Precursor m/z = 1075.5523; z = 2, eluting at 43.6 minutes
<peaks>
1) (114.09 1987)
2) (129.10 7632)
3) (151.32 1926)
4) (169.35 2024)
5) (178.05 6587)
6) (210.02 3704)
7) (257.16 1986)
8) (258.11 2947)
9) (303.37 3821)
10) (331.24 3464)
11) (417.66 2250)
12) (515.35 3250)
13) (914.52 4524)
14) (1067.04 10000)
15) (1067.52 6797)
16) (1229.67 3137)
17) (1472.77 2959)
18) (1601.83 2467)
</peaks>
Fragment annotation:
y1-H2O	129.10
b2	258.11
y3	331.24
y5	515.35
y9	914.52
prec-NH3++	1067.04
y14	1472.77
y15	1601.83
Proposed sequence: QEYKENETTLAEAQALAIK - fairly confident
PTMs: none; Calculated mass: 2149.0903 Da; Precursor error: -0.1 ppm; Bonds covered: 6 of 18; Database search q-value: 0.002; Residues the ladder does not order: Q1-E2, Y3-K4, N6-L10, A11-Q14, A15-L16, A17-K19

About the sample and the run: The protease used was trypsin. Fragment spectra were generated by HCD and measured on Q Exactive.